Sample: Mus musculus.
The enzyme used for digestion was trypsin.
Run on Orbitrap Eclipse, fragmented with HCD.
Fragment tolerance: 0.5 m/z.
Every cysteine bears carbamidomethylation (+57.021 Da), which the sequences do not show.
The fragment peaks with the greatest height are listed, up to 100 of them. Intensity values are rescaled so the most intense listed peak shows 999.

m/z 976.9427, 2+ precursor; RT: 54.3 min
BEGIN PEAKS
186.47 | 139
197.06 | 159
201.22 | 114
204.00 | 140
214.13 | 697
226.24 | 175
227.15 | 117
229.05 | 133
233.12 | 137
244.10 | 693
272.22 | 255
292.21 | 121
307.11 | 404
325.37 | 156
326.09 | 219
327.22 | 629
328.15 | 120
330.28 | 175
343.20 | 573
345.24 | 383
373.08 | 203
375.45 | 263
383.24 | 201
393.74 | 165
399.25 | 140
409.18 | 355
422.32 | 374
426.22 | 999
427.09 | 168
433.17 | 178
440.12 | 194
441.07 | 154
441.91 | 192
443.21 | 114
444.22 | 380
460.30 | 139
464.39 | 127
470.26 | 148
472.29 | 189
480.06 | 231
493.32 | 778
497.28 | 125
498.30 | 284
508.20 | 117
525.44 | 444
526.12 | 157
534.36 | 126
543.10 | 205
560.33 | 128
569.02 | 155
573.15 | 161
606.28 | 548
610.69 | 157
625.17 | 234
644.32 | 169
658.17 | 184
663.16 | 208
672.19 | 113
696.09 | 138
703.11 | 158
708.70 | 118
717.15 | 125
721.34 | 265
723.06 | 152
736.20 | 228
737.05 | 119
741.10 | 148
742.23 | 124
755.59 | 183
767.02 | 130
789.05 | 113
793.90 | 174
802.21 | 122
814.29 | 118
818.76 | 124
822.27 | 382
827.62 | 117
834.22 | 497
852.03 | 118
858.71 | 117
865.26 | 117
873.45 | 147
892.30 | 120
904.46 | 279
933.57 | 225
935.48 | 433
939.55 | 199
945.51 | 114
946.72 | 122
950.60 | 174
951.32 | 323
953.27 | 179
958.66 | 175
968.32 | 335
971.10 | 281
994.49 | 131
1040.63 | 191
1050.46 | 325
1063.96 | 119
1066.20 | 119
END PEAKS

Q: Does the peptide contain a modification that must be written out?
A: No reportable modification.

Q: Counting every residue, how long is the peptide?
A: Residue count: 18.

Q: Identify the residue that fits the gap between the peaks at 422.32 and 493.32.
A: The interval measures 71.00 and matches alanine (A), residue mass 71.04.

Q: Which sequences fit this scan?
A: {"VNETVESGSDTLDLADCK": "very high"}

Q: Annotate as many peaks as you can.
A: 197.06 (b2-NH3) | 214.13 (b2) | 307.11 (y2) | 326.09 (b3-NH3) | 343.20 (b3) | 422.32 (y3) | 426.22 (b4-H2O) | 427.09 (b4-H2O iso1) | 444.22 (b4) | 493.32 (y4) | 606.28 (y5) | 644.32 (a6) | 721.34 (y6) | 935.48 (y8) | 968.32 (precursor-H2O 2+) | 1050.46 (y9)

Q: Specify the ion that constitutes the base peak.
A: The peak at m/z 426.22 is b4-H2O: the first 4 residues (VNET), charge 1+ after loss of water.

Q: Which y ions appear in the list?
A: y2, y3, y4, y5, y6, y8 and y9.

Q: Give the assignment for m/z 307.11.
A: At m/z 307.11: y2, corresponding to the last 2 residues (CK), charge 1+.